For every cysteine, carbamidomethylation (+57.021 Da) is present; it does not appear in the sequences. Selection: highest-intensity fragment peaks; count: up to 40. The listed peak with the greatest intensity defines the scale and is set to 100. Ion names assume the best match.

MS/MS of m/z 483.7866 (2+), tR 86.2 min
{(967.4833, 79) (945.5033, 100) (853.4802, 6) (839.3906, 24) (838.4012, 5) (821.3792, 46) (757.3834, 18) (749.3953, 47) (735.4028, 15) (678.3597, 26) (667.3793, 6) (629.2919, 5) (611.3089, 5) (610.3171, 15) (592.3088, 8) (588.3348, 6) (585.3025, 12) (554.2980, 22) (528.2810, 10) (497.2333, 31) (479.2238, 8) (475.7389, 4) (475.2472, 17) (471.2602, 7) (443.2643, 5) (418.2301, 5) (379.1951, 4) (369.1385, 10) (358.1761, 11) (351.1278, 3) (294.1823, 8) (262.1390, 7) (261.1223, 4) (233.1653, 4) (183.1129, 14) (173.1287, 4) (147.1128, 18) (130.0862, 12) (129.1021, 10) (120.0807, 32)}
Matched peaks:
y_1	147.1128
y_2	294.1823
y_4	554.2980
y_5	667.3793
y_7	853.4802
y_1-H2O	129.1021
y_1-NH3	130.0862
b_2-H2O	183.1129
a_2	173.1287
immonium F	120.0807
Match: LSVLPYFK
Match probability: 99%
Also possible: none
PTMs: none; Mass error: +0.0 ppm; Share of listed intensity explained: 20%; Protein match: Cilia- and flagella-associated protein 69 ARM repeats domain-containing protein (g.13508, A0A1B6FEC5); Position in protein: 320-327; Observed mass: 965.559 Da; Order not shown by the fragments: S2-V3, P5-Y6

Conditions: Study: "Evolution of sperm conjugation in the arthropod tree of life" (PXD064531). The sample: organism: Cuerna striata; material: spermatostyles (pooled from several males); extract: SDS-PAGE gel slice, in-gel tryptic digest; fraction: gel slice 3. Enzyme used for proteolysis: trypsin. Instrument for these spectra: Orbitrap Fusion Lumos.